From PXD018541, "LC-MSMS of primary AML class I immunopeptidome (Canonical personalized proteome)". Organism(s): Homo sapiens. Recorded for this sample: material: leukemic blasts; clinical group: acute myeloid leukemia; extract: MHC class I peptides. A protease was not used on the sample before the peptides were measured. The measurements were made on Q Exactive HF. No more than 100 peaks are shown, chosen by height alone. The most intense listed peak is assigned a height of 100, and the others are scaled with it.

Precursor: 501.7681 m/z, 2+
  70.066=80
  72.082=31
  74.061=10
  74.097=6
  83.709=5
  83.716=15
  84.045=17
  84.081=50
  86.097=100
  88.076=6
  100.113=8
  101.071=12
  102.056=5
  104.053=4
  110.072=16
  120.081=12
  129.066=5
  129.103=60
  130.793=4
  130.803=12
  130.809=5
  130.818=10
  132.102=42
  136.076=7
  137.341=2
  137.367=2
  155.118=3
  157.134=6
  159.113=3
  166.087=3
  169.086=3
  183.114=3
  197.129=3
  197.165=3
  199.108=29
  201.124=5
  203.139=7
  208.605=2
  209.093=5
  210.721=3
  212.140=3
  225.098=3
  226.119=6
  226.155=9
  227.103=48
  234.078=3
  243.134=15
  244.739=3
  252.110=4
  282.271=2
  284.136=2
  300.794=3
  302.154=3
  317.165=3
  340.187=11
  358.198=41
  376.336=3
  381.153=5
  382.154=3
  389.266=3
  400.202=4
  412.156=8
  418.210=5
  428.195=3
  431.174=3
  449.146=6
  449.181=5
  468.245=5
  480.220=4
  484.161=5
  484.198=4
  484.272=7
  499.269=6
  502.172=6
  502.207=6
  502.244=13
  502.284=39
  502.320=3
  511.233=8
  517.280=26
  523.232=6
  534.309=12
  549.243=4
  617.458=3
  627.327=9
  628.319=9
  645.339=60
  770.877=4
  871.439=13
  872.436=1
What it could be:
1) KGMTVQPEL (secure)
PTMs: none | Elemental formula: C43H75N11O14S | Monoisotopic mass: 1001.5216 Da | Error: +0.1 ppm | Matched intensity: 61% | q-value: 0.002 | From protein: NIPA-like protein 3 (NIPAL3, Q6P499) | Taxon: Homo sapiens | Measured neutral mass: 1001.522 Da
Fragment ions: [(86.097, "imm L/I"), (70.066, "imm P"), (645.339, "b6"), (84.081, "imm K-NH3"), (227.103, "internal PE"), (132.102, "y1"), (358.198, "y3"), (72.082, "imm V"), (199.108, "internal PE-CO"), (517.280, "b5"), (84.045, "imm E-H2O"), (243.134, "y2-H2O"), (871.439, "b8"), (101.071, "imm Q"), (340.187, "y3-H2O"), (74.061, "imm T"), (628.319, "b6-NH3"), (627.327, "b6-H2O"), (499.269, "b5-H2O"), (226.119, "internal QP"), (468.245, "y4-H2O"), (102.056, "imm E"), (418.210, "b4"), (209.093, "internal PE-H2O"), (201.124, "internal TV"), (104.053, "imm M"), (400.202, "b4-H2O"), (317.165, "b3"), (183.114, "internal TV-H2O"), (872.436, "b8+i")]